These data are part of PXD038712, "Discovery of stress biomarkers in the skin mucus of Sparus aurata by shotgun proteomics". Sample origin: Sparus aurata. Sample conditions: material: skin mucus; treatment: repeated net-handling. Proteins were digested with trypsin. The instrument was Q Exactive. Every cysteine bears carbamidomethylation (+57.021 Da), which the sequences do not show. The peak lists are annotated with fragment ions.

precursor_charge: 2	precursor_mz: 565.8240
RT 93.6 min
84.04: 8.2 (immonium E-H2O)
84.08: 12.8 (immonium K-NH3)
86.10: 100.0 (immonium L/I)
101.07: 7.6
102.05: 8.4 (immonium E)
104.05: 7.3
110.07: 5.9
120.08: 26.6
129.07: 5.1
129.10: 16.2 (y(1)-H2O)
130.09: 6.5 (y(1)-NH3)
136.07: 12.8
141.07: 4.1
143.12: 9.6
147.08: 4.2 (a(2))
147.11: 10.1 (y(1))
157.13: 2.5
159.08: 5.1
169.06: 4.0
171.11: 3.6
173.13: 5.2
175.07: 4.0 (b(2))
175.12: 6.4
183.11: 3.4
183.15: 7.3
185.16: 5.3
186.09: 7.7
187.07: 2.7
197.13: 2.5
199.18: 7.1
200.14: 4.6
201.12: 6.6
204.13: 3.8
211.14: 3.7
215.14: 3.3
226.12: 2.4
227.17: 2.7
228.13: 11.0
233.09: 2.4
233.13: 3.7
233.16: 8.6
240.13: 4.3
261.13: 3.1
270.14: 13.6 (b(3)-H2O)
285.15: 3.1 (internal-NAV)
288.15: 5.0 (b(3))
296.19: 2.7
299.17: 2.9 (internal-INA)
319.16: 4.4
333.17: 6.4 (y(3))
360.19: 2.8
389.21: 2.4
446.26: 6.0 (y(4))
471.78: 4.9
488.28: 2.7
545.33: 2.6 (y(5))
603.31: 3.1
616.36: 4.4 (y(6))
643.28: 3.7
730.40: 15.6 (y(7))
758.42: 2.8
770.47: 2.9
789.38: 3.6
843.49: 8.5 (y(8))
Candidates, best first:
1) SSLINAVIGEK (prob. 0.99)
PTMs: none
Molecular formula: C49H87N13O17
Precursor mass error: -0.7 ppm
Matched intensity: 50%
Bond coverage: 8 of 10
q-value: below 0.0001
From protein: Nuclear GTPase SLIP-GC-like (LOC115575308, A0A671Y207)
Residues whose order the peaks leave open: G9-E10